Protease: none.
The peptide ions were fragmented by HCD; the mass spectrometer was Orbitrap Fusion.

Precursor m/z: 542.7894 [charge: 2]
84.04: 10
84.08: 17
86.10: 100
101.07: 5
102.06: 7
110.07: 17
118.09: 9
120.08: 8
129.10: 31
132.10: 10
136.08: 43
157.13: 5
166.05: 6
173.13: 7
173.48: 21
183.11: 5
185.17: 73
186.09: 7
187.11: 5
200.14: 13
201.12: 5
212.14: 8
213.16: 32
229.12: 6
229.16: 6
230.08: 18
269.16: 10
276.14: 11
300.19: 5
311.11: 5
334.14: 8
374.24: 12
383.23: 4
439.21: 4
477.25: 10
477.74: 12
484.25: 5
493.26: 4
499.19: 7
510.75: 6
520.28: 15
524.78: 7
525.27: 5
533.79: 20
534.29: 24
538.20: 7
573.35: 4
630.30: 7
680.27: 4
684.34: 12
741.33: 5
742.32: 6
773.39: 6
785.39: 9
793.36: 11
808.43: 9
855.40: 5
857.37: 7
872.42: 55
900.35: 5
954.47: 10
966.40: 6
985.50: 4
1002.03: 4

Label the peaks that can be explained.
132.10 = y1; 374.24 = y3; 684.34 = y5; 785.39 = y6; 872.42 = y7; 985.50 = y8; 493.26 = y8^2+; 213.16 = b2; 300.19 = b3; 477.25 = b8^2+; 229.12 = y2-17; 808.43 = y7-64; 855.40 = y7-17; 484.25 = y8-18^2+; 383.23 = b4-18; 185.17 = a2; 533.79 = prec-18^2+; 173.13 = internal LS-28; 183.11 = internal LS-18; 201.12 = internal LS; 276.14 = internal M(+15.99)K; 311.11 = internal YM(+15.99); 439.21 = internal YM(+15.99)K; 499.19 = internal STYM(+15.99); 84.08 = imm(K-17); 86.10 = imm(L/I); 136.08 = imm(Y); 534.29 = prec-18^2+ M+1

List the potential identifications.
VLSTYM(+15.99)KNL 99%